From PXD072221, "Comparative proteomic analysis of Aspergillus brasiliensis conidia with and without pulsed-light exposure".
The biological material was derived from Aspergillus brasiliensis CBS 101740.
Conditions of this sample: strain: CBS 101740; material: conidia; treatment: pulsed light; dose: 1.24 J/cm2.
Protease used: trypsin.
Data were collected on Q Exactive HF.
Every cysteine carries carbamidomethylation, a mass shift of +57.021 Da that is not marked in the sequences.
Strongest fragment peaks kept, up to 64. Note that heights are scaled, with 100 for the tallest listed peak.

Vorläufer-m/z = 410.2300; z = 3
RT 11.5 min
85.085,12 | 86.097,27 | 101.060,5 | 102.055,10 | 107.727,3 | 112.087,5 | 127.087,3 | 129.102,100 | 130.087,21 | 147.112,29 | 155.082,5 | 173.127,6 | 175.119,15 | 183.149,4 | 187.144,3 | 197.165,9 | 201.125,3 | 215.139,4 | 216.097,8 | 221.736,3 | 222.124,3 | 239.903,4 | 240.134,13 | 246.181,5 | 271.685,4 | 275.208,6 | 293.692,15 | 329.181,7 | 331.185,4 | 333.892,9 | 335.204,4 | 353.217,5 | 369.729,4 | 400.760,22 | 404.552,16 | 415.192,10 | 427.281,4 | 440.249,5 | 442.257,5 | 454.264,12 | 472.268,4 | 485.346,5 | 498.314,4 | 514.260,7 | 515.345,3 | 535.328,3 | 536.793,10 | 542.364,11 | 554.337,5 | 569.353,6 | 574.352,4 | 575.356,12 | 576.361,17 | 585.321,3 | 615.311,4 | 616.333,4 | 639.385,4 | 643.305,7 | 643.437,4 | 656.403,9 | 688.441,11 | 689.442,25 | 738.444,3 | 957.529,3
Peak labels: 175.119: y1+; 515.345: y4+; 293.692: y5++; 472.268: y8++; 536.793: y9++; 415.192: b3+; 514.260: b4+; 643.305: b5+; 427.281: y3-NH3+; 498.314: y4-NH3+; 569.353: y5-NH3+; 615.311: a5+; 404.552: precursor-NH3+++; 86.097: imm(L/I); 102.055: imm(E); 112.087: imm(R-NH3)
Potential peptides:
1. REEVEAALRR [0.99]
Theoretical neutral mass: 1227.6684 Da; Intensity explained: 24%; Cleavages seen: 7 of 9; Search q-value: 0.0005; Taxon: Aspergillus brasiliensis; Measured neutral mass: 1227.668 Da